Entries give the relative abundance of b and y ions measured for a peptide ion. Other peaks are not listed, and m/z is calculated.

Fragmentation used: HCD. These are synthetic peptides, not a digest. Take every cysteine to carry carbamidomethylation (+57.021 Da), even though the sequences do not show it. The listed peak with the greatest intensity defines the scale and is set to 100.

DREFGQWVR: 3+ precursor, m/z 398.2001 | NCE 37
1. 175.119   100.0% [y(1)+]
2. 201.093   1.4% [b(3)++]
3. 272.135   50.8% [b(2)+]
4. 274.187   73.2% [y(2)+]
5. 303.138   1.3% [b(5)++]
6. 323.177   22.8% [y(5)++]
7. 401.178   79.2% [b(3)+]
8. 460.267   92.7% [y(3)+]
9. 548.246   20.7% [b(4)+]
10. 588.325   8.9% [y(4)+]
11. 605.268   29.2% [b(5)+]
12. 645.347   4.5% [y(5)+]
13. 733.326   6.2% [b(6)+]

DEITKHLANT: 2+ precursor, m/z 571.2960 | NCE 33
1. 120.066   9.1% [y(1)+]
2. 234.108   21.1% [y(2)+]
3. 245.077   100.0% [b(2)+]
4. 305.146   2.5% [y(3)+]
5. 342.195   0.4% [y(6)++]
6. 358.161   10.9% [b(3)+]
7. 362.685   5.4% [b(6)++]
8. 392.719   4.5% [y(7)++]
9. 418.230   1.6% [y(4)+]
10. 419.227   8.6% [b(7)++]
11. 449.261   16.0% [y(8)++]
12. 454.745   10.4% [b(8)++]
13. 459.209   7.6% [b(4)+]
14. 511.767   14.1% [b(9)++]
15. 513.783   3.6% [y(9)++]
16. 555.289   13.7% [y(5)+]
17. 587.304   1.2% [b(5)+]
18. 683.383   12.7% [y(6)+]
19. 724.362   7.0% [b(6)+]
20. 784.431   28.7% [y(7)+]
21. 837.446   9.8% [b(7)+]
22. 897.515   10.9% [y(8)+]
23. 908.484   12.6% [b(8)+]
24. 1022.527   1.5% [b(9)+]

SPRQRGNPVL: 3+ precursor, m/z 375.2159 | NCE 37
1. 132.102   5.9% [y(1)+]
2. 185.092   0.6% [b(2)+]
3. 313.180   3.5% [b(5)++]
4. 328.198   0.5% [y(6)++]
5. 341.193   2.4% [b(3)+]
6. 341.691   4.5% [b(6)++]
7. 398.712   100.0% [b(7)++]
8. 447.239   5.6% [b(8)++]
9. 469.252   0.3% [b(4)+]
10. 682.374   0.6% [b(6)+]
11. 893.470   0.6% [b(8)+]

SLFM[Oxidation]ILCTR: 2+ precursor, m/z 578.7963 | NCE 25
1. 175.119   3.5% [y(1)+]
2. 201.123   21.8% [b(2)+]
3. 276.167   7.1% [y(2)+]
4. 348.192   14.8% [b(3)+]
5. 405.204   5.7% [y(6)++]
6. 436.197   31.7% [y(3)+]
7. 478.738   100.0% [y(7)++]
8. 495.227   19.3% [b(4)+]
9. 535.280   4.6% [y(8)++]
10. 549.281   51.4% [y(4)+]
11. 608.311   11.2% [b(5)+]
12. 662.365   50.0% [y(5)+]
13. 721.395   4.7% [b(6)+]
14. 809.401   43.2% [y(6)+]
15. 881.426   1.1% [b(7)+]
16. 956.469   39.5% [y(7)+]
17. 982.474   0.7% [b(8)+]

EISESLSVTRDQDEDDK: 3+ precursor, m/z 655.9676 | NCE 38
1. 147.113   48.0% [y(1)+]
2. 189.087   37.2% [y(3)++]
3. 243.134   16.5% [b(2)+]
4. 262.140   100.0% [y(2)+]
5. 330.166   1.7% [b(3)+]
6. 377.167   24.4% [y(3)+]
7. 506.209   21.6% [y(4)+]
8. 561.239   11.2% [y(9)++]
9. 610.773   12.4% [y(10)++]
10. 621.236   8.5% [y(5)+]
11. 654.289   49.9% [y(11)++]
12. 710.831   18.5% [y(12)++]
13. 749.295   8.6% [y(6)+]
14. 754.347   46.2% [y(13)++]
15. 818.868   7.3% [y(14)++]
16. 862.384   33.8% [y(15)++]
17. 864.322   6.2% [y(7)+]
18. 1020.423   2.2% [y(8)+]
19. 1121.471   11.4% [y(9)+]
20. 1220.539   7.5% [y(10)+]
21. 1307.571   17.9% [y(11)+]
22. 1420.655   2.2% [y(12)+]
23. 1507.687   1.9% [y(13)+]

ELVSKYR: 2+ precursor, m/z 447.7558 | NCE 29
1. 175.119   10.7% [y(1)+]
2. 243.134   29.1% [b(2)+]
3. 277.158   13.1% [y(4)++]
4. 326.692   25.8% [y(5)++]
5. 338.182   17.5% [y(2)+]
6. 342.202   1.9% [b(3)+]
7. 383.235   11.8% [y(6)++]
8. 466.277   17.2% [y(3)+]
9. 553.309   100.0% [y(4)+]
10. 652.378   70.3% [y(5)+]
11. 720.393   0.4% [b(6)+]
12. 765.462   2.9% [y(6)+]

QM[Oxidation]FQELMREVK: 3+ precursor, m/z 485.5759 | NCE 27
1. 147.113   15.7% [y(1)+]
2. 246.181   20.4% [y(2)+]
3. 276.101   3.4% [b(2)+]
4. 331.686   4.3% [y(5)++]
5. 388.228   8.0% [y(6)++]
6. 423.170   2.6% [b(3)+]
7. 452.750   20.5% [y(7)++]
8. 516.779   25.7% [y(8)++]
9. 531.325   0.9% [y(4)+]
10. 590.313   100.0% [y(9)++]
11. 605.273   5.1% [b(9)++]
12. 654.807   3.3% [b(10)++]
13. 662.365   5.3% [y(5)+]
14. 663.831   6.0% [y(10)++]
15. 775.449   3.3% [y(6)+]
16. 904.492   4.0% [y(7)+]

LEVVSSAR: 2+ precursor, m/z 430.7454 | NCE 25
1. 175.119   14.0% [y(1)+]
2. 243.134   71.9% [b(2)+]
3. 309.682   11.4% [y(6)++]
4. 342.202   16.3% [b(3)+]
5. 374.203   9.9% [y(7)++]
6. 420.220   35.6% [y(4)+]
7. 519.289   43.9% [y(5)+]
8. 618.357   100.0% [y(6)+]
9. 747.400   15.2% [y(7)+]